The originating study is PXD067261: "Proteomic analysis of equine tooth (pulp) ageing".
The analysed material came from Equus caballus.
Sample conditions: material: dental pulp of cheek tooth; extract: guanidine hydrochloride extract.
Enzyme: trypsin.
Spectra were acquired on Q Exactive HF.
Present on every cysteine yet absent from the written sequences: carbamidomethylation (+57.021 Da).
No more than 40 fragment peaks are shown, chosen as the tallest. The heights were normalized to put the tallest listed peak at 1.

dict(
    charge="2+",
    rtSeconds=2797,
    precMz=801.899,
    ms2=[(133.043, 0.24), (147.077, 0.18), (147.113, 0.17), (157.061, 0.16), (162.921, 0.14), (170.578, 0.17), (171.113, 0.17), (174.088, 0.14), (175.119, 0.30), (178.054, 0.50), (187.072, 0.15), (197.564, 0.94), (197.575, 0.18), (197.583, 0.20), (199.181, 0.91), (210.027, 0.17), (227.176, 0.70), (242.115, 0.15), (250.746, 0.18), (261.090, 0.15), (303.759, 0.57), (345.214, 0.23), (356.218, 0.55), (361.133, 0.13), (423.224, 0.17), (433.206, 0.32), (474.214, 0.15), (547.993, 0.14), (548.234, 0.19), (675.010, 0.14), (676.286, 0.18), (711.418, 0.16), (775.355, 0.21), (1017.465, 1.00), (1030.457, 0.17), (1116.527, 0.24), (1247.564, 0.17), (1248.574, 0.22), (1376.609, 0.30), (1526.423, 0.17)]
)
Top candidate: ILEMVNQVQDEER (almost certain, 99%)
PTMs: none
Formula: C66H111N19O25S
Calculated monoisotopic mass: 1601.7719 Da
Bonds covered: 9 of 12
Protein's organism: Equus caballus
Neutral mass: 1601.783 Da
Order not fixed by the main ion series: N6-Q7
Annotated peaks:
mz,ion
175.119,y1
433.206,y3
548.234,y4
676.286,y5
775.355,y6
1017.465,y8
1116.527,y9
1247.564,y10
1376.609,y11
227.176,b2
356.218,b3
199.181,a2
261.090,internal-EM
1248.574,y10 isotope